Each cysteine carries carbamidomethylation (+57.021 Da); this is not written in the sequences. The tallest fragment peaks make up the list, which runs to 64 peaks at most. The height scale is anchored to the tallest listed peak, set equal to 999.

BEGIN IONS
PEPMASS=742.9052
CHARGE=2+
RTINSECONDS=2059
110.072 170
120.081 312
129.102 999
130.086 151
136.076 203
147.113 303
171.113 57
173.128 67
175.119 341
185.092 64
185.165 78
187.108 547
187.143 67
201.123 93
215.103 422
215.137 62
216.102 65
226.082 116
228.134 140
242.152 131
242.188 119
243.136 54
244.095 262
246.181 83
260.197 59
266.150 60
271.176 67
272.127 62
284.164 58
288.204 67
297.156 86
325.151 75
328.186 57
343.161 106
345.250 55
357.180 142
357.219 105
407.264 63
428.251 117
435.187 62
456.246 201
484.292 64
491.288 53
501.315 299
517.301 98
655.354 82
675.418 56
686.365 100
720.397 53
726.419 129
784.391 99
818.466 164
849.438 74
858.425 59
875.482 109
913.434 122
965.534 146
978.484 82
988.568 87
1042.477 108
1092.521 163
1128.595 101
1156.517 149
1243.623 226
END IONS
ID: LKDYFSTIGDVVK [high]
Molecular formula: C69H109N15O21 | Error: +2.4 ppm | Share of listed intensity explained: 36% | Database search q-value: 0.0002 | Observed mass: 1483.796 Da | Residues whose order the peaks leave open: S6-I8, G9-D10
Peak annotations: 120.081 imm. F | 129.102 y1-H2O | 130.086 y1-NH3 | 136.076 imm. Y | 147.113 y1 | 242.188 b2 | 246.181 y2 | 272.127 int. GDV | 345.250 y3 | 357.219 b3 | 517.301 y5 | 686.365 y12(2+) | 818.466 y8 | 965.534 y9 | 1128.595 y10 | 1243.623 y11
Probably mixed in: DVINEEETM[Oxidation]FLK/2 at m/z 742.35, with 215.103 b2 | 260.197 y2 | 328.186 b3 | 407.264 y3 | 655.354 y5 | 784.391 y6 | 913.434 y7 | 1042.477 y8 | 1156.517 y9

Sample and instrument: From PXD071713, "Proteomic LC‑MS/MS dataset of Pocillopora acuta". Taxon: Pocillopora acuta. Recorded for this sample: material: whole larvae (pool of 10); time: stage 4 settler. The peptides result from digestion with trypsin. Instrument used: Q Exactive HF. Fragmentation used: HCD.